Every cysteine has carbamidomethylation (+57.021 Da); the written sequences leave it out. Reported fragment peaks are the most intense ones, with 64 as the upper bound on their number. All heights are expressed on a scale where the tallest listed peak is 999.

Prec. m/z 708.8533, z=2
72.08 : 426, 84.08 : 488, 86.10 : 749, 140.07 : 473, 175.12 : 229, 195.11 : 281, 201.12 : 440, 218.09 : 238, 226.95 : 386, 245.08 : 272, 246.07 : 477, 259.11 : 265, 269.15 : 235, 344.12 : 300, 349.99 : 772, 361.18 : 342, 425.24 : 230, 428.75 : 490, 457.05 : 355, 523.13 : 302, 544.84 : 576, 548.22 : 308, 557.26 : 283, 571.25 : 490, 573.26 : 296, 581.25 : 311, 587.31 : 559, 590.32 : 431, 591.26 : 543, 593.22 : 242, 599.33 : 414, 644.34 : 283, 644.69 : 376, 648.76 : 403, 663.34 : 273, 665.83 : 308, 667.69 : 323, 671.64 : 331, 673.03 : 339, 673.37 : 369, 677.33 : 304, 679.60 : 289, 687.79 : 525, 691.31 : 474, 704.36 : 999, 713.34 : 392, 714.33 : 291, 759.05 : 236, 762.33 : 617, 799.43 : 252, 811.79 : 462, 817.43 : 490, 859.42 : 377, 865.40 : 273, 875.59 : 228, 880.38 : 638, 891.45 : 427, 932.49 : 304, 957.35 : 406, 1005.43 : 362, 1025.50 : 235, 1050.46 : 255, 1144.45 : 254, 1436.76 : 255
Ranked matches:
1) DEIQNLIETGER | high, 90%
Modified residues: none
Calculated mass: 1415.6892 Da
Error: +2.0 ppm
Residues the ladder does not order: D1-E2, I3-N5, I7-T9, G10-E11
Fragment assignments:
- 175.12: y1
- 361.18: y3
- 704.36: y6
- 817.43: y7
- 245.08: b2
- 713.34: b6
- 573.26: y5-H2O
- 799.43: y7-H2O
- 86.10: imm(L/I)

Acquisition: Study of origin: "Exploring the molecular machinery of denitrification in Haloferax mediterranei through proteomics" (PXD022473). Sample from Haloferax mediterranei ATCC 33500. The sample: strain: R-4 (ATCC 33500); material: membrane fraction (detergent micelles); genotype: wild type; treatment: anaerobic with 50 mM nitrate (denitrifying); time: 6 days anaerobic incubation; medium: 20% salt water with 0.5% yeast extract; extract: Triton X-100 solubilised membrane proteins; method: reversed-phase peptide LC, positive ESI QTOF, Auto MS/MS. Enzyme used for proteolysis: trypsin. Precursor fragmentation: CID.